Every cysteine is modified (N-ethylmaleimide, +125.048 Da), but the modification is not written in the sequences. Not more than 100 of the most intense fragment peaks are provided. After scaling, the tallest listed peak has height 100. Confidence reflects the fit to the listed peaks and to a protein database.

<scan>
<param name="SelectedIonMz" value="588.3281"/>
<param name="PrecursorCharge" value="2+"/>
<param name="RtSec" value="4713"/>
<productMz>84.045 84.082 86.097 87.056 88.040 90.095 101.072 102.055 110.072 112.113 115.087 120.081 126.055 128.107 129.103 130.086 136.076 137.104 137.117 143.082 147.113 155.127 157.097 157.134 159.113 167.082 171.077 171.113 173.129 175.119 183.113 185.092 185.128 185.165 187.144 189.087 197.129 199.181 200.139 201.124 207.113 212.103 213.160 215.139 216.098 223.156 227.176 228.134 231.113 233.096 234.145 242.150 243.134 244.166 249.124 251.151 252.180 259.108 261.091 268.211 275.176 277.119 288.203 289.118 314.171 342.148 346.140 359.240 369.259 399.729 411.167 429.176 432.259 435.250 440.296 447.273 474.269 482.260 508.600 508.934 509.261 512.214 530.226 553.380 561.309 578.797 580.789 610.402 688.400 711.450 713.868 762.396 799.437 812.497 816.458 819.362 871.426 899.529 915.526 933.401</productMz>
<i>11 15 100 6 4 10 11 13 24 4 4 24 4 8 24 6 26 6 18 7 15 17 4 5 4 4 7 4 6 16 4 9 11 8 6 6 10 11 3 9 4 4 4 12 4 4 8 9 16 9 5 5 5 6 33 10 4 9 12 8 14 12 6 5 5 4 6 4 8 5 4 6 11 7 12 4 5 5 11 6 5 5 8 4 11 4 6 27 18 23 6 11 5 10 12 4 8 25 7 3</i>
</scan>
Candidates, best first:
1. EFSTTGIATLK(+8.01) | very high, 99%
PTMs: a heavy SILAC label on K11; Molecular formula: C46[13C]6H86N10[15N]2O18; Calculated mass: 1174.6325 Da; Mass error: +7.8 ppm; Explained intensity: 37%; Cleavages seen: 9 of 10; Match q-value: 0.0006; Protein match: LD38858p (Dmel\CG15445, Q9VRF3); Organism: Drosophila melanogaster; Order taken from the database: E1-F2
Peak assignments: 86.097 (imm(L/I)), 249.124 (a2), 610.402 (y6), 899.529 (y9), 120.081 (imm(F)), 711.450 (y7), 137.117 (y1-H2O), 155.127 (y1), 102.055 (a1), 440.296 (y4), 277.119 (b2), 84.045 (imm(E-H2O)), 812.497 (y8), 259.108 (b2-H2O), 268.211 (y2), 369.259 (y3), 346.140 (b3-H2O), 242.150 (internal GIA), 553.380 (y5)

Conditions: The biological source of the sample is Drosophila melanogaster. Recorded for this sample: strain: S2R+; material: cells; silac mix: Hakai knockdown (heavy) vs lacZ control knockdown (light), forward. Digested with trypsin. The peptide ions were fragmented by HCD; the mass spectrometer was Q Exactive Plus.